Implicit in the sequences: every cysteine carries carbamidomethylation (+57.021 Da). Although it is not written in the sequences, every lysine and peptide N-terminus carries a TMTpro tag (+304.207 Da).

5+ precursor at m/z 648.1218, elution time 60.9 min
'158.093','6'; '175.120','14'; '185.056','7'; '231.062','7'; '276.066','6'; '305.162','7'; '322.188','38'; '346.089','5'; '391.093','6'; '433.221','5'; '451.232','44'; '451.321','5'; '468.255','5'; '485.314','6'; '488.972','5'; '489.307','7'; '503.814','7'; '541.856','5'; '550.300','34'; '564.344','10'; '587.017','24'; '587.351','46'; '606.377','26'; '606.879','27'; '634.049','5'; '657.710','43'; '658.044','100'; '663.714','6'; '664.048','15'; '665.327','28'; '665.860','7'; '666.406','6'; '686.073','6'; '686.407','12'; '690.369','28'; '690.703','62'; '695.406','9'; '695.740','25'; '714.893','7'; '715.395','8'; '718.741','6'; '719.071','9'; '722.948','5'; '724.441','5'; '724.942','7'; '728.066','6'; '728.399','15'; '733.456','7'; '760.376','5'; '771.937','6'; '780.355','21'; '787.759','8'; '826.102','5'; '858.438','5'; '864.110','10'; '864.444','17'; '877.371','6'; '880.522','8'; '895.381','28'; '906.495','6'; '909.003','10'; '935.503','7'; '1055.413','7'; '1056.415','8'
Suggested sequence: VARPQILEPRPQS[+79.9663]PDLCDDDVEFR [99%]
Elemental formula: C130[13C]7H220N37[15N]2O47PS
Calculated monoisotopic mass: 3235.5658 Da
Error: +2.1 ppm
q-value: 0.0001
Protein match: Septin-4 (Septin4, P28661)
Species: Mus musculus
Measured neutral mass: 3235.573 Da
Fragment matches:
y1 175.120
y2 322.188
y3 451.232
y4 550.300
y5 665.327
y6 780.355
y7 895.381
y8 1055.413
b6 2+ 485.314
b7 2+ 541.856
b8 2+ 606.377
b10 3+ 488.972
b15 3+ 690.369
b16 3+ 728.066
y1-NH3 158.093
y2-NH3 305.162
y3-H2O 433.221
y7-H2O 877.371
b10-NH3 2+ 724.441
internal-DDD 346.089
internal-CDD 391.093
b10 3+ isotope 489.307
b8 2+ isotope 606.879
b15 3+ isotope 690.703
b10-NH3 2+ isotope 724.942
b16 3+ isotope 728.399
y8 isotope 1056.415

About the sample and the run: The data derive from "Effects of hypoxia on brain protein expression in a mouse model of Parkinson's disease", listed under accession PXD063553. The sample was prepared from Mus musculus. The sample: strain: C57BL/6J; material: substantia nigra; extract: phosphopeptide enrichment (Fe-NTA); method: TMTpro multiplex, Orbitrap LC-MS/MS; mixed conditions: alpha-synuclein monomer or preformed fibril injection, normoxia (21% oxygen) or hypoxia (11% oxygen). Digestion protease: trypsin. The experiment used HCD for fragmentation.